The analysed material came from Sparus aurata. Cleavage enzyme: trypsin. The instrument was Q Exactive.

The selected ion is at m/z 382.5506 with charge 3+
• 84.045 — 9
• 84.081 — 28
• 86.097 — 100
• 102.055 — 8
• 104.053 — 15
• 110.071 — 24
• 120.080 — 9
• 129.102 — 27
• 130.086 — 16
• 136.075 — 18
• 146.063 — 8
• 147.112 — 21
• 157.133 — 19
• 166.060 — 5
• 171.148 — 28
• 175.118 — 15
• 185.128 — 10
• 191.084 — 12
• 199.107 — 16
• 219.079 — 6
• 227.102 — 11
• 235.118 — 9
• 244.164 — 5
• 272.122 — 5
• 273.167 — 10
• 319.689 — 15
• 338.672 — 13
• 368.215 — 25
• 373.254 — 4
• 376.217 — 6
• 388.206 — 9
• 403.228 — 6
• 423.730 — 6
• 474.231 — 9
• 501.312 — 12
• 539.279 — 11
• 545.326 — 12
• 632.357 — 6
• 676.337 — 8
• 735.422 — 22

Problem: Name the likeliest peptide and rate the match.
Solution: IAPEPHQVVR
How sure: 0.99

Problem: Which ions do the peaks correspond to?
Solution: immonium E-H2O 84.045; immonium L/I 86.097; immonium E 102.055; immonium H 110.071; a2 157.133; y1 175.118; b2 185.128; int(PE-CO) 199.107; int(PE) 227.102; int(PH) 235.118; y5²⁺ 319.689; y6²⁺ 368.215; y3 373.254; y7-H2O²⁺ 423.730; y4 501.312; y6 735.422

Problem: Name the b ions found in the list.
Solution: b2.

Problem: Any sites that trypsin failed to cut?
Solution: None.

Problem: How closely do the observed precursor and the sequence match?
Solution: -4.6 ppm, based on a calculated m/z of 382.5524.